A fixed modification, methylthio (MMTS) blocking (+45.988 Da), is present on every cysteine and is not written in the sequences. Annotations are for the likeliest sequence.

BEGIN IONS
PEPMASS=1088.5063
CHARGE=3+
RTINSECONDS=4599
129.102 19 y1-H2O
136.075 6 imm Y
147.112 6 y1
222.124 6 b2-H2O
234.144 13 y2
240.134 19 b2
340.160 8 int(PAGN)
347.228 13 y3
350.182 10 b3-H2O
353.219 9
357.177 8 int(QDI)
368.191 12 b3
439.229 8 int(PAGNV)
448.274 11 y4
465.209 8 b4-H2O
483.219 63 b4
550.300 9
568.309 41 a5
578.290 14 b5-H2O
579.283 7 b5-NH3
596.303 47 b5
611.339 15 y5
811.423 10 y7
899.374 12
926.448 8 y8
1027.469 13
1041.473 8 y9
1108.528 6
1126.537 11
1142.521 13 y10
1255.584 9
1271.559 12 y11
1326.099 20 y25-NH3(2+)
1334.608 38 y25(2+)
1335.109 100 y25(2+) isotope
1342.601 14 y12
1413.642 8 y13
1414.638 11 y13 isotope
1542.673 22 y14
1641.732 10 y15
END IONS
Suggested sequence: (-17.03)-QKQDIPAGNVEESDKVEAAETDDAEYTLSK [99%]
Monoisotopic mass: 3262.5001 Da
Matched intensity: 90%
Bonds covered: 18 of 29
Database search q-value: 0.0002
Source protein: RRM domain-containing protein (AXG93_203s1170, A0A176VK52)
Location: 161-190
Order not fixed by the main ion series: Q1-K2, P6-K15, A24-E25

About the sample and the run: Species: Marchantia polymorpha. The digesting enzyme was trypsin. Acquired on Orbitrap Exploris 480 with HCD.